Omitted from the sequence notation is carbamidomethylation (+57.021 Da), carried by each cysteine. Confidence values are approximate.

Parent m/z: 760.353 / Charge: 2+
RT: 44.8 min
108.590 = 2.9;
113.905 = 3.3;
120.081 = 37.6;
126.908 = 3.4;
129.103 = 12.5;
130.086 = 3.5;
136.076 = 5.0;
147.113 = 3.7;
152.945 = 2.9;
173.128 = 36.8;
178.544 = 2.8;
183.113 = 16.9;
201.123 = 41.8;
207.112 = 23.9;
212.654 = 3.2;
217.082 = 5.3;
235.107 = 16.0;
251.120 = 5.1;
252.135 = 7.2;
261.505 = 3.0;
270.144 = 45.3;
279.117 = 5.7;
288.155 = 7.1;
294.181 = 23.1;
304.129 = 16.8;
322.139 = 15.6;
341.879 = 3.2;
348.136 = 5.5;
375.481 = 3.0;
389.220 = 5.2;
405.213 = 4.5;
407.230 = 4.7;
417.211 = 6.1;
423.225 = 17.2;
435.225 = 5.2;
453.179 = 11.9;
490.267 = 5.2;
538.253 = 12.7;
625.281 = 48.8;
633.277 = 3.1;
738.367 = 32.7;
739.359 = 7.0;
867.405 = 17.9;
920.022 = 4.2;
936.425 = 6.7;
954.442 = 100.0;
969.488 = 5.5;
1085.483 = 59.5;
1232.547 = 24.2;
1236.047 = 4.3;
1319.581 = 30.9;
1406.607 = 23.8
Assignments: 147.113 y1 +K, 294.181 y2 +F, 423.225 y3 +E, 538.253 y4 +D, 625.281 y5 +S, 738.367 y6 +I, 867.405 y7 +E, 954.442 y8 +S, 1085.483 y9 +M, 1232.547 y10 +F, 1319.581 y11 +S, 1406.607 y12 +S, 201.123 b2 +IS, 288.155 b3 +S, 435.225 b4 +F, 129.103 y1-H2O, 130.086 y1-NH3, 405.213 y3-H2O, 936.425 y8-H2O, 183.113 b2-H2O, 270.144 b3-H2O, 417.211 b4-H2O, 173.128 a2, 407.230 a4, 207.112 SF-CO internal, 217.082 SE internal, 235.107 SF internal, 251.120 FM-CO internal, 279.117 FM internal, 304.129 SSF-H2O internal, 322.139 SSF internal, 453.179 SSFM internal, 120.081 imm. F
Proposed peptides:
#1 ISSFMSEISDEFK - confident, 99%
Modifications: none; Chemical formula: C67H102N14O24S; Monoisotopic mass: 1518.6912 Da; Share of listed intensity explained: 90%; Source protein: Coatomer subunit gamma-1 (COPG1, Q9Y678); Protein positions: 364-376; Observed mass: 1518.691 Da

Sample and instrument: The sample under study is from Homo sapiens. Recorded for this sample: run type: fraction series; strain: Hep3B; material: cells; health: hepatocellular carcinoma; method: Q Exactive, data-dependent LC-MS/MS; fraction: fraction 7. Fragmentation used: HCD.